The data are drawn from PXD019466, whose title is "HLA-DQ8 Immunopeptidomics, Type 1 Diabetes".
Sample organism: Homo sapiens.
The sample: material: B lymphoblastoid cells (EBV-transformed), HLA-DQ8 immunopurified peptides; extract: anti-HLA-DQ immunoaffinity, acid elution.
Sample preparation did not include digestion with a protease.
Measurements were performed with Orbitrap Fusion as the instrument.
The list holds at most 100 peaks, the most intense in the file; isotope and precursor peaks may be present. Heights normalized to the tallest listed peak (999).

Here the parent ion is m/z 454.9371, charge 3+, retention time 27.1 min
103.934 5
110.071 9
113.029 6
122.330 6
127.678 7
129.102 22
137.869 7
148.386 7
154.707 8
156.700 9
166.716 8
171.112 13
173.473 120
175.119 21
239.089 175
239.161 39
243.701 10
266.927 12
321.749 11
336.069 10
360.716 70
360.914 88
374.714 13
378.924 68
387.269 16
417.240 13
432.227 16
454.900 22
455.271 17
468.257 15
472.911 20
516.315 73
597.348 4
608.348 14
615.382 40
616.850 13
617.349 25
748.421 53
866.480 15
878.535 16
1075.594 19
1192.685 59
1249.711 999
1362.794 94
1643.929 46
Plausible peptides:
1. IGAVRGGHVEIVR [very high]
Elemental formula: C59H103N21O16; Matched intensity: 61%; Bonds covered: 7 of 12; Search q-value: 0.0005; Organism: Homo sapiens; Stretches of unproven order: A3-R5, G6-H8, I11-V12
What each peak is: 175.119 = y(1); 387.269 = y(3); 516.315 = y(4); 615.382 = y(5); 866.480 = y(8); 1192.685 = y(11); 1249.711 = y(12); 417.240 = y(12)(3+); 171.112 = b(2); 748.421 = b(8); 374.714 = b(8)(2+); 616.850 = y(12)-NH3(2+); 1362.794 = p; 110.071 = imm H